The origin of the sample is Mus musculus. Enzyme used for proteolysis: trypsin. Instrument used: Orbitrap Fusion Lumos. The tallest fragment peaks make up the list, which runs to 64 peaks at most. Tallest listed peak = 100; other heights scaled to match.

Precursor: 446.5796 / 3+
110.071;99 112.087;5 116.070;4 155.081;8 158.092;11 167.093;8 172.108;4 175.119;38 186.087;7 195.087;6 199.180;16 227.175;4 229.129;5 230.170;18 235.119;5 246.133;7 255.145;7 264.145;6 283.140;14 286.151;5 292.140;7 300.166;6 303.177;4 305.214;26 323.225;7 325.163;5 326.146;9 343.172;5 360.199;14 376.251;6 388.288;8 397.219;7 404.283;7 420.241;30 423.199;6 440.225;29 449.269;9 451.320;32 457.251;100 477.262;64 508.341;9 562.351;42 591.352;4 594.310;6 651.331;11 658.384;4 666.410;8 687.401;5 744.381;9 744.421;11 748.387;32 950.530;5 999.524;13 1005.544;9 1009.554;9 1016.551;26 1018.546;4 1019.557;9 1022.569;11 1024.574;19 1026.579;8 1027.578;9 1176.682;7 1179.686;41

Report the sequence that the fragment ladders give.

With m/z 446.5796 and charge 3+, the precursor has a neutral mass of 1336.717 Da.

y ladder as read from the C-terminus, with water plus a proton (19.018) as the base:
y1 175.119: +156.101 = R
y2 303.177: +128.058 = Q
y3 360.199: +57.022 = G
y4 457.251: +97.052 = P
y5 594.310: +137.059 = H
y6 651.331: +57.021 = G
y7 748.387: +97.056 = P
Whole peptide (MH+) minus the last y ion: 589.34 = a gap that may be E + R, or V + W, after taking off the terminal +304.21 (this step gives no order)

b series from the N-terminal end, starting value H+ (1.007):
b1 420.241: +419.234 = D with the terminal +304.21
b2 477.262: +57.021 = G
b4 687.401: +210.139 = a gap that may be L/I + P (this step gives no order)
b5 744.421: +57.020 = G

Given the precursor mass, the b ion at 477.262 and the y ion at 748.387 break bonds that are 113.08 apart: L/I

Matched to [+304.2071]-DGLPGHPGQR, 1336.717 Da calc. The steps do not tell L from I, so the letters chosen there are not shown by the ladders.

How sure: firm
Ion assignments: 457.251 (y4), 110.071 (immonium H), 477.262 (b2), 562.351 (a3), 175.119 (y1), 748.387 (y7), 420.241 (b1), 440.225 (y4-NH3), 305.214 (cleaved tag), 360.199 (y3), 283.140 (internal-PGQ), 744.421 (b5), 158.092 (y1-NH3), 651.331 (y6), 449.269 (a2), 155.081 (internal-PG), 167.093 (internal-GH-CO), 292.140 (internal-PGH), 186.087 (internal-GQ), 594.310 (y5), 195.087 (internal-GH), 687.401 (b4), 235.119 (internal-HP), 343.172 (y3-NH3), 112.087 (immonium R-NH3), 286.151 (y2-NH3), 229.129 (y4++), 303.177 (y2)